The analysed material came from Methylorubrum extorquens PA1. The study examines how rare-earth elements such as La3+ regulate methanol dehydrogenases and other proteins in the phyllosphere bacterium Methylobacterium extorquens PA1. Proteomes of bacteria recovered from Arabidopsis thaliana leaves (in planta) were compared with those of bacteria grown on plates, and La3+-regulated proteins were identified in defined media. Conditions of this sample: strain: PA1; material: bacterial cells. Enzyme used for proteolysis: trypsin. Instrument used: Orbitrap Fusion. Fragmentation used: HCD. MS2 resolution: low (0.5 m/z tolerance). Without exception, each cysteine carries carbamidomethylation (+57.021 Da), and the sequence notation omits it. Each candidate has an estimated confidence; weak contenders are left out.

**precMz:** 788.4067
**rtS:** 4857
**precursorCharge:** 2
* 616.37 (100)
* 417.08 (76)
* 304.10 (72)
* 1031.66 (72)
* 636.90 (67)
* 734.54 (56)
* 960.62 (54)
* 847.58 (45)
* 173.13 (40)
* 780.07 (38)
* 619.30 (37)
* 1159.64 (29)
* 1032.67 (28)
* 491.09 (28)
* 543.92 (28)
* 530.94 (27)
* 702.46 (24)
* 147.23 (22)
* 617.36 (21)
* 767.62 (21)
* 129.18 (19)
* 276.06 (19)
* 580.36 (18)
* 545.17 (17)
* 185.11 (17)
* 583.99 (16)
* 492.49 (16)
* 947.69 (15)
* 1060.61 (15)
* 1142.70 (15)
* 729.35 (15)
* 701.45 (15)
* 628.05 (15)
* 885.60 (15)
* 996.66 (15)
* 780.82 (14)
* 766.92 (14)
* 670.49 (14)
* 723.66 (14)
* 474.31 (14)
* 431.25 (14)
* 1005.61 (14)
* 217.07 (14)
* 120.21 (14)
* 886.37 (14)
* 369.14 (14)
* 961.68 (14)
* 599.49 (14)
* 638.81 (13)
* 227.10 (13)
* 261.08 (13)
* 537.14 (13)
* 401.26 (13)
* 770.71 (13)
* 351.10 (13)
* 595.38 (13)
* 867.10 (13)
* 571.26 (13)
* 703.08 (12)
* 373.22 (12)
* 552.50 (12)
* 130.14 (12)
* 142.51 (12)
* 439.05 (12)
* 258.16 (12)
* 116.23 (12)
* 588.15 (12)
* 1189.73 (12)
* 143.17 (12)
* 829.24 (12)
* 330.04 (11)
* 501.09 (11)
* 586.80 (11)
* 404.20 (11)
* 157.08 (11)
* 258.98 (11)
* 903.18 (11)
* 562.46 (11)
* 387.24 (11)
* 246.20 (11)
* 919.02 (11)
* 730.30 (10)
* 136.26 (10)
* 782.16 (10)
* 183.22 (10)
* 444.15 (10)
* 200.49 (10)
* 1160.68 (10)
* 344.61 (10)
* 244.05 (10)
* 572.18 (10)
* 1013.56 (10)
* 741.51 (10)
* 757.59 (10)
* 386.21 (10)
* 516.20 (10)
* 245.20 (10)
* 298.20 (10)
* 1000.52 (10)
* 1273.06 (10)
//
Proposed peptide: [+43.0058]-EMLQALIDKSQEK, 0.90
Chemical formula: C66H114N18O24S
Explained intensity: 47%
Bonds covered: 11 of 12
Protein match: Argininosuccinate synthase (argG, A0A1S1P3R3)
Protein positions: 334-346
Neutral mass: 1574.799 Da
Residues whose order the peaks leave open: Q11-E12
Identified fragments: 129.18 [y1-H2O]; 147.23 [y1]; 173.13 [b1]; 258.16 [y2-H2O]; 276.06 [y2 or a2]; 304.10 [b2]; 386.21 [y3-H2O]; 387.24 [y3-NH3]; 404.20 [y3]; 417.08 [b3]; 474.31 [y4-NH3]; 491.09 [y4]; 616.37 [b5]; 617.36 [b5+i]; 619.30 [y5]; 636.90 [y11^2]; 729.35 [b6]; 734.54 [y6]; 847.58 [y7]; 960.62 [y8]; 961.68 [y8+i]; 1031.66 [y9]; 1032.67 [y9+i]; 1159.64 [y10]; 1160.68 [y10+i]